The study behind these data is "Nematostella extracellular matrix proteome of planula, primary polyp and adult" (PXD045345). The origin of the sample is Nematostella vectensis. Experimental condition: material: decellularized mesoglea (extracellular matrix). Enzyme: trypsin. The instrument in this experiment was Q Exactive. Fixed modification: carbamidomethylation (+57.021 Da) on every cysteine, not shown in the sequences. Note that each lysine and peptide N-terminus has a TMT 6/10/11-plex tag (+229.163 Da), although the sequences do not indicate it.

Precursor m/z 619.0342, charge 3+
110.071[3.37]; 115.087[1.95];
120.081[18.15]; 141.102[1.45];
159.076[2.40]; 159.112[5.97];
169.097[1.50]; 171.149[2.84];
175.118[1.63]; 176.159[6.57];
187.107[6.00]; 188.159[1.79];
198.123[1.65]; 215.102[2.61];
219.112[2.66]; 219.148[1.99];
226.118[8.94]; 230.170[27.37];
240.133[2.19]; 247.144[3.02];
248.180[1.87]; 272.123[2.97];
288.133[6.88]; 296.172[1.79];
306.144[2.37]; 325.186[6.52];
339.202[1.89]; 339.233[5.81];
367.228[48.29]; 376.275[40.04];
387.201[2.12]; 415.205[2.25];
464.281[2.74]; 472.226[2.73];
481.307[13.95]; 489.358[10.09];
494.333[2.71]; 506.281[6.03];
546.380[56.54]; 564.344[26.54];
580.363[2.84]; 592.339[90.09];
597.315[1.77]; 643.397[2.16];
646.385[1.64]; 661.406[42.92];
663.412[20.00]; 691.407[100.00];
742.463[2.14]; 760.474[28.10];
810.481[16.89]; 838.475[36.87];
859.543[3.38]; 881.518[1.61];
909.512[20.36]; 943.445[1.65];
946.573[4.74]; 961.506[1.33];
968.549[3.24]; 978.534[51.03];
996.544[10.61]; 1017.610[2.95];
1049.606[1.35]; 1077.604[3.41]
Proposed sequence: HPQVFASVVDGLK
Est. probability: 99%
Mods: only the fixed ones; Molecular formula: C80[13C]8H141N19[15N]2O22; Monoisotopic mass: 1854.0769 Da; Mass error: +2.1 ppm; Intensity explained: 92%; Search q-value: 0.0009; Protein match: Uncharacterized protein (NEMVEDRAFT_v1g158412, A7RGP8); Position in protein: 14-26; Protein's organism: Nematostella vectensis; Measured neutral mass: 1854.081 Da; Stretches of unproven order: none
Ion assignments:
y_1: 376.275
y_2: 489.358
y_3: 546.380
y_4: 661.406
y_5: 760.474
y_6: 859.543
y_7: 946.573
y_8: 1017.610
b_1: 367.228
b_2: 464.281
b_3: 592.339
b_4: 691.407
b_5: 838.475
b_6: 909.512
b_7: 996.544
y_4-H2O: 643.397
y_5-H2O: 742.463
b_7-H2O: 978.534
b_8-H2O: 1077.604
a_1: 339.233
a_3: 564.344
a_4: 663.412
a_5: 810.481
a_6: 881.518
a_7: 968.549
internal AS: 159.076
internal SV-CO: 159.112
internal SV-H2O: 169.097
internal SV: 187.107
internal PQ-CO: 198.123
internal VD: 215.102
internal FA: 219.112
internal VF-CO: 219.148
internal PQ: 226.118
internal VF: 247.144
internal VDG: 272.123
internal FAS-H2O: 288.133
internal FAS: 306.144
internal PQV: 325.186
H immonium: 110.071
F immonium: 120.081
cleaved tag: 230.170